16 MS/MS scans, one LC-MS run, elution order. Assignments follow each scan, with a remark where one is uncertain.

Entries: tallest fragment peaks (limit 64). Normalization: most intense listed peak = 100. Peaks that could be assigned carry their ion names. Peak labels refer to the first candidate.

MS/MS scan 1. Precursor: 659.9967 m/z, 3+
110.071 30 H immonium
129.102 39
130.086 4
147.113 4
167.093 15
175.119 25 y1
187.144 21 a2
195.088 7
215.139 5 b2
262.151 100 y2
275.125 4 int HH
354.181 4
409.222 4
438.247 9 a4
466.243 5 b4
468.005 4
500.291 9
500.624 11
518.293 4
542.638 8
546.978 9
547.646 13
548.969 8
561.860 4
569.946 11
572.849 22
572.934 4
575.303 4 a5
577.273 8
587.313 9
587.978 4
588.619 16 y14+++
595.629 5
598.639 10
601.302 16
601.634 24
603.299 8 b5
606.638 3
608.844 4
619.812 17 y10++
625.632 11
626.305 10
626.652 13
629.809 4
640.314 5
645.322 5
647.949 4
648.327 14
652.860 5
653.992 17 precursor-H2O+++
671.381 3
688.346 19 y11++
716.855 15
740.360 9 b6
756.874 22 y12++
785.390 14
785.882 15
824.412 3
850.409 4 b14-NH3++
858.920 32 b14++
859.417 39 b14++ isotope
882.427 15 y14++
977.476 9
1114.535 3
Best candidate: TLGH(+57.02)HHPIRTEQHDSR, 0.30 / TLGHH(+57.02)HPIRTEQHDSR, 0.10
The fragments leave the site open.

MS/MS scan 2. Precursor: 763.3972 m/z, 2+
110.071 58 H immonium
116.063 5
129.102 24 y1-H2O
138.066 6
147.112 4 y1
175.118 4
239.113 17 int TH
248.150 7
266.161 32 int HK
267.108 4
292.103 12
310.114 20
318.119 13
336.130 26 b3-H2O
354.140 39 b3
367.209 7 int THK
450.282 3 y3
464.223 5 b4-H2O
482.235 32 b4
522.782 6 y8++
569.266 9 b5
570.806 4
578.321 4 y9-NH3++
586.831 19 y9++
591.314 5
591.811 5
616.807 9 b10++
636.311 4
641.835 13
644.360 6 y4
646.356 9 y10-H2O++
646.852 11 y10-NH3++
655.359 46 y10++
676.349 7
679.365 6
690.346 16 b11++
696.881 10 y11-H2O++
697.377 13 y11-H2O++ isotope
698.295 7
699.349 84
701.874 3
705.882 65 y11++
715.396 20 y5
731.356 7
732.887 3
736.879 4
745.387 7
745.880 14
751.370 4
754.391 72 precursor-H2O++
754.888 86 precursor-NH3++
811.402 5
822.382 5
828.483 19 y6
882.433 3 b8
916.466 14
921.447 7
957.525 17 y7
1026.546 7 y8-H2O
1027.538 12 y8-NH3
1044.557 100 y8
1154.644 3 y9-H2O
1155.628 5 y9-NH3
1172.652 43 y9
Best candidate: DTHKSEIAH(+57.02)RFK, 0.90
Modified residues: carbamidomethylation on H9
Monoisotopic mass: 1524.7797 Da
Precursor mass error: +0.1 ppm
Intensity explained: 75%
Taxon: Bos taurus

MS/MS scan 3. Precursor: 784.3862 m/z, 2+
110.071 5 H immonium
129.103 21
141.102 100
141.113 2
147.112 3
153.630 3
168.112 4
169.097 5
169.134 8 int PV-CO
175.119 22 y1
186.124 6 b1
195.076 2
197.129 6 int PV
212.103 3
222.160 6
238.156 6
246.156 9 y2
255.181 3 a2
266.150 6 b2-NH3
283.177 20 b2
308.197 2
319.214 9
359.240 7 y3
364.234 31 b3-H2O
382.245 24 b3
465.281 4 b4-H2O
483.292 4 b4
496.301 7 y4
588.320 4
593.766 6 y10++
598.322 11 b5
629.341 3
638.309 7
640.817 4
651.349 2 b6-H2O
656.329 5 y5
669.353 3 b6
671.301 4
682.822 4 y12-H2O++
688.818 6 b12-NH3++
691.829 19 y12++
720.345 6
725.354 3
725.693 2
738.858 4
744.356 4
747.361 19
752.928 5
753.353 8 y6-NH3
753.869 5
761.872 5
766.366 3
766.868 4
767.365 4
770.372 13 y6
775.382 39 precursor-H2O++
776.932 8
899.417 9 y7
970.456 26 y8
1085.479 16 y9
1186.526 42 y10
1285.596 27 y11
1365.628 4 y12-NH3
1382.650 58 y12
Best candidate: (+57.02)-KPVTDAENC(+57.02)HLAR, 0.80 / K(+57.02)PVTDAENC(+57.02)HLAR, 0.10
The fragments leave the site open.
Taxon: Bos taurus

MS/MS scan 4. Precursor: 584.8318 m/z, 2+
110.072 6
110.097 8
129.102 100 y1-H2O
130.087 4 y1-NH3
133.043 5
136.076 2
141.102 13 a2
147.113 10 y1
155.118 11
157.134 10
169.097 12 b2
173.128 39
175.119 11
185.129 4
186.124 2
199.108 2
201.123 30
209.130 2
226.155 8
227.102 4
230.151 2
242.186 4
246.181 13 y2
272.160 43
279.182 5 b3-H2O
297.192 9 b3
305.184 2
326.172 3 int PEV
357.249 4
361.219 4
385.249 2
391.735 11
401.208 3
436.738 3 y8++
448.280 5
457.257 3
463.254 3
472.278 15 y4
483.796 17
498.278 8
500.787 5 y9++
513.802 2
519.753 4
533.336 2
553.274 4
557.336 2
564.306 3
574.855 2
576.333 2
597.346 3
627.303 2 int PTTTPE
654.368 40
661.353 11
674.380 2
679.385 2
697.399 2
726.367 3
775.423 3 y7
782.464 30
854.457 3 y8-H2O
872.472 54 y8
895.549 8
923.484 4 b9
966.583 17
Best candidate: (+26.02)-AAKPTTTPEVK, 0.75

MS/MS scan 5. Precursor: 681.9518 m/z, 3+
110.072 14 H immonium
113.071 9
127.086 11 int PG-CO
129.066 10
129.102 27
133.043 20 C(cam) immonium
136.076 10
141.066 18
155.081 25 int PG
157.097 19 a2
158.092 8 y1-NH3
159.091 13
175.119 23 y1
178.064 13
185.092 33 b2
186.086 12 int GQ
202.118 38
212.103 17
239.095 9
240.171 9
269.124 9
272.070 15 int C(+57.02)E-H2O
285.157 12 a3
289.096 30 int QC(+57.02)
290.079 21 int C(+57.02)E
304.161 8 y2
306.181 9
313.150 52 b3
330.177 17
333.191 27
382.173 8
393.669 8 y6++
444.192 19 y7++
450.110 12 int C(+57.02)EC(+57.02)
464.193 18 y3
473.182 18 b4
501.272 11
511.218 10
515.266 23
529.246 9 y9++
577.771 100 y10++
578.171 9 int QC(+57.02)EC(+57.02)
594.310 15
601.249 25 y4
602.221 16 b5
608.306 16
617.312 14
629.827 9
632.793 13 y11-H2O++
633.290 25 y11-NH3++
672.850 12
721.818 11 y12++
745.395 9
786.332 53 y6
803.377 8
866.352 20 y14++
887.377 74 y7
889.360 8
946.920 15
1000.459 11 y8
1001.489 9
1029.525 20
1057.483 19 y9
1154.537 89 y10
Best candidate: (+26.02)-TGQC(+57.02)EC(+57.02)QPGITGQHC(+57.02)ER, 0.90
Modified residues: an acetaldehyde adduct on the N-terminus, carbamidomethylation on C4, carbamidomethylation on C6 and carbamidomethylation on C15
Monoisotopic mass: 2042.8357 Da
Precursor mass error: -1.0 ppm
Intensity explained: 67%
Taxon: Homo sapiens

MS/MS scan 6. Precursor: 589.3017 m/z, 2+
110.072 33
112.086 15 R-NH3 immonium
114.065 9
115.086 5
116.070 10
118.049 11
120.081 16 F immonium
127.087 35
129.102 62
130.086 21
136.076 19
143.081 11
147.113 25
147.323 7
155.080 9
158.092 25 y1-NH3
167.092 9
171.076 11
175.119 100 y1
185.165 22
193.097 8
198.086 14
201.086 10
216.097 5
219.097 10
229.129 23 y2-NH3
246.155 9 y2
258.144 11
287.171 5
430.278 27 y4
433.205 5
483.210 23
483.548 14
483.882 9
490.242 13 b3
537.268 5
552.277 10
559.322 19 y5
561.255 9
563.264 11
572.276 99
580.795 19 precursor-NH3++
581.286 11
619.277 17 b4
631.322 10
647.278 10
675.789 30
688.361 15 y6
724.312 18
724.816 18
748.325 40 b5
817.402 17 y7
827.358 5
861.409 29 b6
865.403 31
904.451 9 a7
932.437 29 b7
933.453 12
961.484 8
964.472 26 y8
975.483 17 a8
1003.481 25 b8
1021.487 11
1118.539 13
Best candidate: (+57.02)-RFEEELAAR, 0.65

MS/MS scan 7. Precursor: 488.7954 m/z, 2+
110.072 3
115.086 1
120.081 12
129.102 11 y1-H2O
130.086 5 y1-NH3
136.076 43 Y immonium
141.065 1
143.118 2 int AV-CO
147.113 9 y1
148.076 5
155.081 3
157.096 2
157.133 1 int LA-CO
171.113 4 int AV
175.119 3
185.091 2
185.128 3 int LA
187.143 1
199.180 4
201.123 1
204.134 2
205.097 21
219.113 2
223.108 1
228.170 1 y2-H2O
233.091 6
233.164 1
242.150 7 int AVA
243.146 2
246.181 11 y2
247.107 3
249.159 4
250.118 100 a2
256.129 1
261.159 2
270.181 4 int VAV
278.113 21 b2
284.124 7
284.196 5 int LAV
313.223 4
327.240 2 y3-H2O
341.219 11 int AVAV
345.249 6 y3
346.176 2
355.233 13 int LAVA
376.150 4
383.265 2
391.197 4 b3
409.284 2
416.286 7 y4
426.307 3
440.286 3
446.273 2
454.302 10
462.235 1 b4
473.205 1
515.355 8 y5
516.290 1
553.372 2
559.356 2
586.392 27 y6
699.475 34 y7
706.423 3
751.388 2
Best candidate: (+57.02)-GYLAVAVVK, 0.70

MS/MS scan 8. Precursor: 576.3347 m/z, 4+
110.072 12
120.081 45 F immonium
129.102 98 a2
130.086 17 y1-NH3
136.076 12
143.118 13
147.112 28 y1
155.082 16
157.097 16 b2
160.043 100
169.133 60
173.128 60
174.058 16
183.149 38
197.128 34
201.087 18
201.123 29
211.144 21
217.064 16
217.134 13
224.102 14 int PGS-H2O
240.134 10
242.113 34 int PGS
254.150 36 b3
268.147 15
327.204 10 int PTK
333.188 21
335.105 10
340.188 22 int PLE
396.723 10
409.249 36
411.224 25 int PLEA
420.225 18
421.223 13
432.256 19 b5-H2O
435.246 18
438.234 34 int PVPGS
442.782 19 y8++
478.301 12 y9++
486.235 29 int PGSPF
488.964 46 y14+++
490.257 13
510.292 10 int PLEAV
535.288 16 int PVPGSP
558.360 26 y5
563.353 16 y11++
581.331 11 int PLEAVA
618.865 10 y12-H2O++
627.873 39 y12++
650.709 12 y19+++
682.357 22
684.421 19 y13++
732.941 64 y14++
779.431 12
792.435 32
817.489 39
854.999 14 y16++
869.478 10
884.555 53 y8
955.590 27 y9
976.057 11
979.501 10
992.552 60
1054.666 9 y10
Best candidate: GVPVPGSPFPLEAVAPTKPSKVK, 0.99
Modified residues: none
Monoisotopic mass: 2301.3097 Da
Precursor mass error: +0.0 ppm
Intensity explained: 50%
Taxon: Homo sapiens

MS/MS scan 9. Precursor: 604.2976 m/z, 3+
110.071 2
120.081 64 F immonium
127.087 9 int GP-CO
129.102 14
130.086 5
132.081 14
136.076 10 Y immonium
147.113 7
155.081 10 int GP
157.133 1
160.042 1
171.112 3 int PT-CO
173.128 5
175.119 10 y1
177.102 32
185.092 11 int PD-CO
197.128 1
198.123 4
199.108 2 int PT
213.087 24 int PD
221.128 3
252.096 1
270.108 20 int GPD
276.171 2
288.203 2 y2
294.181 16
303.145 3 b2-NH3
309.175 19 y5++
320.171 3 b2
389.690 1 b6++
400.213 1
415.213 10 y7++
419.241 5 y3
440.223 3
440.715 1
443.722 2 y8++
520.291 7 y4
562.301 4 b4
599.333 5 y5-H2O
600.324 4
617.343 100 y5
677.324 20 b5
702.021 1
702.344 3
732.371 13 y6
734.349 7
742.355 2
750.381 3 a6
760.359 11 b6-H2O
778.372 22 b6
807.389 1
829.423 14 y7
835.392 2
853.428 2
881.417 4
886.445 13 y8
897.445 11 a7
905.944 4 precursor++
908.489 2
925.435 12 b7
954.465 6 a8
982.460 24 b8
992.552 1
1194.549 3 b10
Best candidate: YRLEDTFGPDPTMIR, 0.99
Modified residues: none
Monoisotopic mass: 1809.8720 Da
Precursor mass error: -0.6 ppm
Intensity explained: 77%
Taxon: Homo sapiens

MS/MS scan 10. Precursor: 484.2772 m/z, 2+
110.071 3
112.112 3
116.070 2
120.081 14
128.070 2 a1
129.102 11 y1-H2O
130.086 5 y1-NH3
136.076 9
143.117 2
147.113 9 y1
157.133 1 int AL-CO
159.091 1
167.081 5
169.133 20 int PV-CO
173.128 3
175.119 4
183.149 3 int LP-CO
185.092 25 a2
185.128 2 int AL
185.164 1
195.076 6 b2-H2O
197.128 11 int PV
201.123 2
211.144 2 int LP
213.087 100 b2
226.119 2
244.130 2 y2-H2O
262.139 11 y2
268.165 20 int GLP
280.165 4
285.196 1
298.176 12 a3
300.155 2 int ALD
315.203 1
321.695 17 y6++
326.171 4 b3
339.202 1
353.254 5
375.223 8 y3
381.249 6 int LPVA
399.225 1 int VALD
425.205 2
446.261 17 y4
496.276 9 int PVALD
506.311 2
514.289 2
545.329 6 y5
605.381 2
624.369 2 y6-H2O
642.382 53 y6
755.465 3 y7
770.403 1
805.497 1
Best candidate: (+26.02)-EGLPVALDK, 0.85
Modified residues: an acetaldehyde adduct on the N-terminus
Monoisotopic mass: 966.5386 Da
Precursor mass error: +1.3 ppm
Intensity explained: 84%
Taxon: Homo sapiens

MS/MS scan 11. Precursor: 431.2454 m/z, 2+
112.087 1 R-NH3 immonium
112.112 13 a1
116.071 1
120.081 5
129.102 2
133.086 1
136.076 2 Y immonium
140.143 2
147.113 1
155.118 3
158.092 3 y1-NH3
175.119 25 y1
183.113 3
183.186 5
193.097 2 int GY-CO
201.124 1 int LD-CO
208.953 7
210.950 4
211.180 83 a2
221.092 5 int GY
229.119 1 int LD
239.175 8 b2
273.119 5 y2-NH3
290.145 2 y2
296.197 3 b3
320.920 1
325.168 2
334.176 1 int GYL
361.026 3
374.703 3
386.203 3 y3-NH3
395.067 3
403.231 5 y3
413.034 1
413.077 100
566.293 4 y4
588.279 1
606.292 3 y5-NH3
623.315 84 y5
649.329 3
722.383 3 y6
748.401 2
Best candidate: (+26.02)-LVGYLDR, 0.80

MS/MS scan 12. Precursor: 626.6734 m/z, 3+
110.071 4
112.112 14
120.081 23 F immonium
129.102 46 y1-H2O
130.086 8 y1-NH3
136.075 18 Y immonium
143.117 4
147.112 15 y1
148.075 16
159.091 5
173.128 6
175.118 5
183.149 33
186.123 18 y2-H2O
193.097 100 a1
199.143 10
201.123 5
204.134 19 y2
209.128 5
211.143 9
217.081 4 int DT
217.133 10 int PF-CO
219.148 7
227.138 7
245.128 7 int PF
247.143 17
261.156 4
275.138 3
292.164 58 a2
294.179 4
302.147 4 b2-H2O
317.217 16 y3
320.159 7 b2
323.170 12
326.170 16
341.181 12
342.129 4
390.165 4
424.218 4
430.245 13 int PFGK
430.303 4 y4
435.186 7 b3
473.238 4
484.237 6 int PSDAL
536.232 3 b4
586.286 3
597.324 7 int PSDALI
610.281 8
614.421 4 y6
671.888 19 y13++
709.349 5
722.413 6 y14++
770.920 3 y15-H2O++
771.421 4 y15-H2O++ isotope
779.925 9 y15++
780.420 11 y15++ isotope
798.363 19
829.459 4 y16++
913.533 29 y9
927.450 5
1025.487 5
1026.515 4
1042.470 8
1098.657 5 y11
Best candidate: (+57.02)-YVDTPFGKPSDALILGK, 0.85
Modified residues: carbamidomethylation on the N-terminus
Monoisotopic mass: 1876.9935 Da
Precursor mass error: +2.6 ppm
Intensity explained: 64%
Taxon: Homo sapiens

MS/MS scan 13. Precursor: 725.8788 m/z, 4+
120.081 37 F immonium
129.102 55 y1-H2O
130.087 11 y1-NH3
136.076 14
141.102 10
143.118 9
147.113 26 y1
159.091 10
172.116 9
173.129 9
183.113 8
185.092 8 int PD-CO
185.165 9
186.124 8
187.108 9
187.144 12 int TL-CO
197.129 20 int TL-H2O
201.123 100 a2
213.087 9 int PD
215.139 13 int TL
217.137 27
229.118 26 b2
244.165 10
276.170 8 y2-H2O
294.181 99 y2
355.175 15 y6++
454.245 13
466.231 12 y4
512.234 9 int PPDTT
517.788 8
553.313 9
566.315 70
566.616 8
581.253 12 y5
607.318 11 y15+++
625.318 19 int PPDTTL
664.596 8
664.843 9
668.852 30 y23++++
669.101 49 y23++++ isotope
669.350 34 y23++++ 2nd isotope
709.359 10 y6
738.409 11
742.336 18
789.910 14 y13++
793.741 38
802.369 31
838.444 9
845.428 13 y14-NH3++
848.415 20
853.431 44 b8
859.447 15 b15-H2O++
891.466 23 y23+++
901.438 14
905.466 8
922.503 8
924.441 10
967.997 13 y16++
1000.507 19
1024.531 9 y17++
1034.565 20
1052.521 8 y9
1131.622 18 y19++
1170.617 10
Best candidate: DLPPDTTLLDLQNNK(+57.02)ITEIKDGDFK, 0.65

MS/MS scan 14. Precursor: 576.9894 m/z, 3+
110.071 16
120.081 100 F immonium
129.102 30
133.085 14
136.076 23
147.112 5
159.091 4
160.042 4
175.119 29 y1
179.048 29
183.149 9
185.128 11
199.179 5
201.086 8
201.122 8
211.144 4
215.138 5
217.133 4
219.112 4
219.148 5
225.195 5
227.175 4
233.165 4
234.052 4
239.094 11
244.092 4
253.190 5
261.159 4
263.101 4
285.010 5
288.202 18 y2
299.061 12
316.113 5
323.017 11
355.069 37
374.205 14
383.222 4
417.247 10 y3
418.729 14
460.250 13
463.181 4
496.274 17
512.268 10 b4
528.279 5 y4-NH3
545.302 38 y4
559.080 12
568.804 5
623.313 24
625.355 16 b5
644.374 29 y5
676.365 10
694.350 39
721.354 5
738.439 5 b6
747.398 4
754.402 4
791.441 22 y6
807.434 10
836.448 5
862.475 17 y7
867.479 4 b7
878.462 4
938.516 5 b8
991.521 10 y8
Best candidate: (+26.02)-VKEEIIEAFVQELR, 0.80

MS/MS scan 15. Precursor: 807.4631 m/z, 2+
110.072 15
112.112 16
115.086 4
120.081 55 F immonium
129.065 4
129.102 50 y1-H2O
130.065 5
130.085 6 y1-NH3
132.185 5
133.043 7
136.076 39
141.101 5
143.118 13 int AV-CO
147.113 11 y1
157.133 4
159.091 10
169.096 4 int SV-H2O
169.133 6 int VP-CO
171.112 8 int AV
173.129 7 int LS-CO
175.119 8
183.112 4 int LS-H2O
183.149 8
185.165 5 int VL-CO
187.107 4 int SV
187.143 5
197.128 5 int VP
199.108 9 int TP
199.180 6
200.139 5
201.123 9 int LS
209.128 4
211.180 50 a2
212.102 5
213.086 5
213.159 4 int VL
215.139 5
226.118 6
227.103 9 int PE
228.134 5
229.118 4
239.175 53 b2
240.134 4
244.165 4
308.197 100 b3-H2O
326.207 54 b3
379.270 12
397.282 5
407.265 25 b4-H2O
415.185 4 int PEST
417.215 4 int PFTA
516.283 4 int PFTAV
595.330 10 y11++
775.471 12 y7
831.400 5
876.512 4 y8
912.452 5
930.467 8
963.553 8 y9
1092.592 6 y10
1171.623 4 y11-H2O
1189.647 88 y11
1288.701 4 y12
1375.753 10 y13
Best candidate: (+26.02)-VLSVPESTPFTAVLK, 0.80

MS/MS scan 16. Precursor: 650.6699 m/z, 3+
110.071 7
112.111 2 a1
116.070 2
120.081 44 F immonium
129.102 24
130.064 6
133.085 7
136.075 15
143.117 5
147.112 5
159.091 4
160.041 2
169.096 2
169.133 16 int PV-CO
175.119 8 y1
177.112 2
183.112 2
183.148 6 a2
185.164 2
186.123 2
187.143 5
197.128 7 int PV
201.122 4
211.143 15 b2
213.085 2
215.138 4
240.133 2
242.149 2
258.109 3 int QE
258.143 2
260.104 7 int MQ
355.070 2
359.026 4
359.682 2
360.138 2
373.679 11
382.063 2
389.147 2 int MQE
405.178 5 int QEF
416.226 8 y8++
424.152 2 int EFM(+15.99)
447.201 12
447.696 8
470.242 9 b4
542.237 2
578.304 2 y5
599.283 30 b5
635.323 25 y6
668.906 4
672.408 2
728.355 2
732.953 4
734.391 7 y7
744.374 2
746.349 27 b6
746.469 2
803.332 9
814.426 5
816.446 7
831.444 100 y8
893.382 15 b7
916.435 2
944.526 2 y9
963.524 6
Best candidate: (+26.02)-LAMQEFM(+15.99)ILPVGAANFR, 0.90
Modified residues: an acetaldehyde adduct on the N-terminus and oxidation on M7
Monoisotopic mass: 1948.9903 Da
Precursor mass error: -1.3 ppm
Intensity explained: 63%
Taxon: Homo sapiens

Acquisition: Source species: Homo sapiens. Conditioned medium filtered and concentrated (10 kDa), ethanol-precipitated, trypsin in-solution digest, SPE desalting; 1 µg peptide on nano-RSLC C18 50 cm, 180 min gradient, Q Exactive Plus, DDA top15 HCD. Conditions of this sample: strain: LN308 glioblastoma cell line; material: conditioned medium (secretome); medium: serum-free DMEM; extract: ethanol-precipitated proteins, tryptic digest. Protease: trypsin. Spectra were acquired by HCD fragmentation.